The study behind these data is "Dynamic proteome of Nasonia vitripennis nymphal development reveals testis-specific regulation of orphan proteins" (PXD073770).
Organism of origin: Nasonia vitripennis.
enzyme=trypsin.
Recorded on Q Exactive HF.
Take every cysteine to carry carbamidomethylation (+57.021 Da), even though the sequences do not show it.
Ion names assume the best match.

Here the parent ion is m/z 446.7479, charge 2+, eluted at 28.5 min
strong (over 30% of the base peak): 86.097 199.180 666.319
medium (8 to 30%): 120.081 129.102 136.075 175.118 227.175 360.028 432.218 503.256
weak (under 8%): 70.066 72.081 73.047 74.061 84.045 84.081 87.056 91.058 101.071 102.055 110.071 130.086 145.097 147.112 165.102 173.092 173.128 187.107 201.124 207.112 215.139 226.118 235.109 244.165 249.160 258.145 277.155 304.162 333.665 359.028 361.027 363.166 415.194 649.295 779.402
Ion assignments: y1 = 175.118; y2 = 304.162; y3 = 432.218; y4 = 503.256; y5 = 666.319; y5 2+ = 333.665; y6 = 779.402; b2 = 227.175; y3-NH3 = 415.194; y5-NH3 = 649.295; a2 = 199.180; internal YA-CO = 207.112; internal YA = 235.109; internal LY-CO = 249.160; internal LY = 277.155; internal YAQ = 363.166; immonium E-H2O = 84.045; immonium L/I = 86.097; immonium Q = 101.071; immonium E = 102.055; immonium Y = 136.075
Leading candidate: LLYAQER
Chance of being right: 0.99
Modifications: none; Intensity explained: 76%; Order not fixed by the main ion series: none